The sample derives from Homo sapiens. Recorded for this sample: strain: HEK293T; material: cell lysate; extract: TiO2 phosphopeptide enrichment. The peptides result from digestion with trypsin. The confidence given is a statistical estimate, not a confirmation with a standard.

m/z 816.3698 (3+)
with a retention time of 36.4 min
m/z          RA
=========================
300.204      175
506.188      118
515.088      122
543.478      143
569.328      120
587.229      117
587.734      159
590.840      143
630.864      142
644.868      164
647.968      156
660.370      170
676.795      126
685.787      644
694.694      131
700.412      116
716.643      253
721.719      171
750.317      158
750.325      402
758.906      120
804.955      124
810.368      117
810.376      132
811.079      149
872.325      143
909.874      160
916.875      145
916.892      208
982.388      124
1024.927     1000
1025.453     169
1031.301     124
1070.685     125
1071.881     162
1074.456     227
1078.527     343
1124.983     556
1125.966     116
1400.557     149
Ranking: {"VVTVSEY(+79.97)Y(+79.97)LRPVSQQEFDK": "60%", "VVTVSEY(+79.97)YLRPVS(+79.97)QQEFDK": "15%", "VVTVSEYY(+79.97)LRPVS(+79.97)QQEFDK": "15%"}
Same sequence; the site is what is uncertain.
Taxon: Homo sapiens
Explained peaks, assuming the first:
916.892 → y13++
1024.927 → y15++
1074.456 → y16++
716.643 → y16+++
1124.983 → y17++
750.325 → y17+++
685.787 → b10++
676.795 → b10-H2O++
810.368 → precursor-H2O+++